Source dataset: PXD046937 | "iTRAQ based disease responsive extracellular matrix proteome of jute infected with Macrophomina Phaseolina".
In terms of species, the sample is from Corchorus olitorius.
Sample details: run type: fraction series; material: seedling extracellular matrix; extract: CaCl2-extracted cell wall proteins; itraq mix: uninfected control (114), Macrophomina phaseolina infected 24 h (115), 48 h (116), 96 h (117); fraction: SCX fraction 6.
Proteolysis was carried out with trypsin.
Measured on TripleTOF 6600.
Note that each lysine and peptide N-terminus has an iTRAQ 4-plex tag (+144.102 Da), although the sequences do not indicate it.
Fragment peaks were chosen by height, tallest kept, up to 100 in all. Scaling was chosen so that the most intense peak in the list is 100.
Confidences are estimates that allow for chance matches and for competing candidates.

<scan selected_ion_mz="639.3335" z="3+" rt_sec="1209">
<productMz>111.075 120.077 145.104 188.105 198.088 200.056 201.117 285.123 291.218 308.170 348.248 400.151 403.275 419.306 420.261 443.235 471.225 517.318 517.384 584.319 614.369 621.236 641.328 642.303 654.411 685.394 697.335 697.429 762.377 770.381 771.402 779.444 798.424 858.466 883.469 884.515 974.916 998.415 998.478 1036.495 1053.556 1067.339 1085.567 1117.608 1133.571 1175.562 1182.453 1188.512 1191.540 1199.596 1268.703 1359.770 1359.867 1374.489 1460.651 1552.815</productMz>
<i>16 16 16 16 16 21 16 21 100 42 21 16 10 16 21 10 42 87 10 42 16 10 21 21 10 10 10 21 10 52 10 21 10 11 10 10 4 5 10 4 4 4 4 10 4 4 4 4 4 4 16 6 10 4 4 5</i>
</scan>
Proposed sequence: YYIGEIDSNTVPEK
Probability: 0.99
Alternative assignments: n/a
Modified residues: only the fixed ones
Elemental formula: C81[13C]6H134N18[15N]2O28
Calculated mass: 1914.9818 Da
Intensity explained: 48%
Backbone bonds with an ion: 12 of 13
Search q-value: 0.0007
Protein match: Cytochrome b5 heme-binding domain-containing protein (COLO4_14337, A0A1R3JT08)
Position in protein: 75-88
Precursor neutral mass: 1914.979 Da
Order not shown by the fragments: T10-V11
Marked peaks:
291.218 y1
308.170 b1
420.261 y2
443.235 a2
471.225 b2
517.318 y3
584.319 b3
641.328 b4
770.381 b5
883.469 b6
998.478 b7
1085.567 b8
1199.596 b9